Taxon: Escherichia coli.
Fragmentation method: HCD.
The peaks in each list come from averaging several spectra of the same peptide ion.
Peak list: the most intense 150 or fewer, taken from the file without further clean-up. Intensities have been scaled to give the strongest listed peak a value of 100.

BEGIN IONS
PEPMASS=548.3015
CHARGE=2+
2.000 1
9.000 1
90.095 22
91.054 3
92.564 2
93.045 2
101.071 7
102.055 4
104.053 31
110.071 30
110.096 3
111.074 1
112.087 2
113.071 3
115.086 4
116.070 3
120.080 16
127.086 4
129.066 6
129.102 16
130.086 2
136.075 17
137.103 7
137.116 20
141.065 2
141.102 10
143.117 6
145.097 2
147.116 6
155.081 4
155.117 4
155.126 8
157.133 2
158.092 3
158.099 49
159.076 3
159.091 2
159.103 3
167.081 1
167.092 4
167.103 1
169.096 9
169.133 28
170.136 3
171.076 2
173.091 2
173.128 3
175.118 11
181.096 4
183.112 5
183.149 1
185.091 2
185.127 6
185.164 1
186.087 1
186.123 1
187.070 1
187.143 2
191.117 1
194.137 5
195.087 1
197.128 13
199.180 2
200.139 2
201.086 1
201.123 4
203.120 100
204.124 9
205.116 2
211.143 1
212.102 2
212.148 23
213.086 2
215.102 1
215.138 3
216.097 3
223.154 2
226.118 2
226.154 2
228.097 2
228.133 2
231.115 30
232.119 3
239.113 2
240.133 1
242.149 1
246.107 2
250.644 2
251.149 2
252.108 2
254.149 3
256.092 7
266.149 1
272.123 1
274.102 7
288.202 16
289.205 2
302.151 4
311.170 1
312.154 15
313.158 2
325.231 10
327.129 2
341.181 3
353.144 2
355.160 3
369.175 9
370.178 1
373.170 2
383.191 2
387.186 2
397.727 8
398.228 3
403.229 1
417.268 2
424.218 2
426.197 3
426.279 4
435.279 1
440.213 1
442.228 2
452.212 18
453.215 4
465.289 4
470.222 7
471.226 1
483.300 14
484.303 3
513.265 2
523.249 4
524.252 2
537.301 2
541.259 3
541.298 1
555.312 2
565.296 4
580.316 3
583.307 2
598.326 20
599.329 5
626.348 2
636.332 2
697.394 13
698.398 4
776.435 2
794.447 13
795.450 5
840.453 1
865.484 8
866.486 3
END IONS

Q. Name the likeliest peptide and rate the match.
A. MVAPVDGTIGK(+8.01) (very high, 99%)

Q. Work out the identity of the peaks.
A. 104.053 is imm. M, 137.116 is y1-H2O, 155.126 is y1, 194.137 is y2-H2O, 203.120 is a2, 204.124 is a2 iso1, 212.148 is y2, 231.115 is b2, 232.119 is b2 iso1, 256.092 is int. DGT-H2O, 272.123 is int. VDG, 274.102 is int. DGT, 302.151 is b3, 312.154 is int. PVD, 313.158 is int. PVD iso1, 325.231 is y3, 369.175 is int. PVDG, 370.178 is int. PVDG iso1, 373.170 is int. VDGT, 383.191 is int. APVD, 387.186 is int. DGTI, 397.727 is y8 2+, 398.228 is y8 2+ iso1, 426.279 is y4, 465.289 is y5-H2O, 470.222 is int. PVDGT, 471.226 is int. PVDGT iso1, 483.300 is y5, 484.303 is y5 iso1, 580.316 is y6-H2O, 583.307 is int. PVDGTI, 598.326 is y6, 599.329 is y6 iso1, 697.394 is y7, 698.398 is y7 iso1, 776.435 is y8-H2O, 794.447 is y8, 795.450 is y8 iso1, 865.484 is y9, 866.486 is y9 iso1

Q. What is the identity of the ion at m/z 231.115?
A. The signal at m/z 231.115 corresponds to b2, namely the first 2 residues (MV), charge 1+.

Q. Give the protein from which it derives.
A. PTS system glucose-specific EIIA component (crr, P69783), residues 60 to 70.

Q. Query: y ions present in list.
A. y1, y2, y3, y4, y5, y6, y7, y8 and y9.